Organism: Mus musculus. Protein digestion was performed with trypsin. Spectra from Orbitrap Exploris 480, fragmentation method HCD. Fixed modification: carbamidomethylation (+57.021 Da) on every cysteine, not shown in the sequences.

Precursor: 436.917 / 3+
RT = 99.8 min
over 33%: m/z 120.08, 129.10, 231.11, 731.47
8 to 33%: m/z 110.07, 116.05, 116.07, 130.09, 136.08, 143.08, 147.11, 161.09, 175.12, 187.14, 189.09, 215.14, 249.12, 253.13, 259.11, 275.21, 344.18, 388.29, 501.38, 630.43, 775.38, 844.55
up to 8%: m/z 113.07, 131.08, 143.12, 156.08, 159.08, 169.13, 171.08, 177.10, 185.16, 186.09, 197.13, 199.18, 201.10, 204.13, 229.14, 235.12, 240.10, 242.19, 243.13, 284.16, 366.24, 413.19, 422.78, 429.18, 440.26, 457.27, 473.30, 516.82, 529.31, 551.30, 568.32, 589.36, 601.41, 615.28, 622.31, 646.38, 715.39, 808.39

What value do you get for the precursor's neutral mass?
The calculation (m/z − 1.00728) × 3 returns 1307.729 Da.

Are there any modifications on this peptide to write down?
No, nothing to report.

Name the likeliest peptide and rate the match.
EFSTLTELLKK
Chance of being right: 0.99

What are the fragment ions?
[(120.08, "immonium F"), (129.10, "y1-H2O"), (731.47, "y6"), (147.11, "y1"), (275.21, "y2"), (249.12, "a2"), (844.55, "y7"), (344.18, "int. LTE"), (130.09, "y1-NH3"), (501.38, "y4"), (388.29, "y3"), (259.11, "b2-H2O"), (457.27, "int. LTEL"), (422.78, "y7++"), (366.24, "y6++"), (473.30, "y8++"), (516.82, "y9++")]

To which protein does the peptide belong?
Zinc finger ZZ-type and EF-hand domain-containing protein 1 (Zzef1, Q5SSH7), residues 1057 to 1067.

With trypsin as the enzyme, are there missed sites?
1, C-terminal to K10.